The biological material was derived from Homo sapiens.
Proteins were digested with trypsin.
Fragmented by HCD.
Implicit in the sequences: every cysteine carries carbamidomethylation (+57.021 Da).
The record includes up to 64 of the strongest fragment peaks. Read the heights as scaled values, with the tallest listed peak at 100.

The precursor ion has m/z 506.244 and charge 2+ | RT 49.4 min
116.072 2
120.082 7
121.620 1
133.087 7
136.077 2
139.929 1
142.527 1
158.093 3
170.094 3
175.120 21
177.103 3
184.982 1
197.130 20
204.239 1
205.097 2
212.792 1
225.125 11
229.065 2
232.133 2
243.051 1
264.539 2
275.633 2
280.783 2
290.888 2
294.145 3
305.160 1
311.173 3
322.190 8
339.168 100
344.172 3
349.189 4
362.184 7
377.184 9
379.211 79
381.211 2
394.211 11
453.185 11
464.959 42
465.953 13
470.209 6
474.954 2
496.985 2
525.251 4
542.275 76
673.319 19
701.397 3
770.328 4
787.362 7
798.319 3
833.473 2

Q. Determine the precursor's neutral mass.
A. Applying (m/z − 1.00728) × 2 yields 1010.473 Da.

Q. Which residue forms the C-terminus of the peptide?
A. The residue is arginine (R).

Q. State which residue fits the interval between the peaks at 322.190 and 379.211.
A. The gap comes to 57.021. The residue that fits is glycine (G), residue mass 57.021.

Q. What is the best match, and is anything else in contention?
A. (pyro)-QLNMYGFR
Certainty: very strong
Next best: none

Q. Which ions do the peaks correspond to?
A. immonium F (120.082), immonium Y (136.077), y1-17 (158.093), y1 (175.120), internal GF-28 (177.103), a2 (197.130), internal GF (205.097), b2 (225.125), y2-17 (305.160), a3 (311.173), y2 (322.190), b3 (339.168), y3-17 (362.184), y3 (379.211), b4-17 (453.185), b4 (470.209), y4-17 (525.251), y4 (542.275), y5 (673.319), y6-17 (770.328), y6 (787.362)

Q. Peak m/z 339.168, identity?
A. mz=339.168; ion=b3; description=the first 3 residues (QLN), charge 1+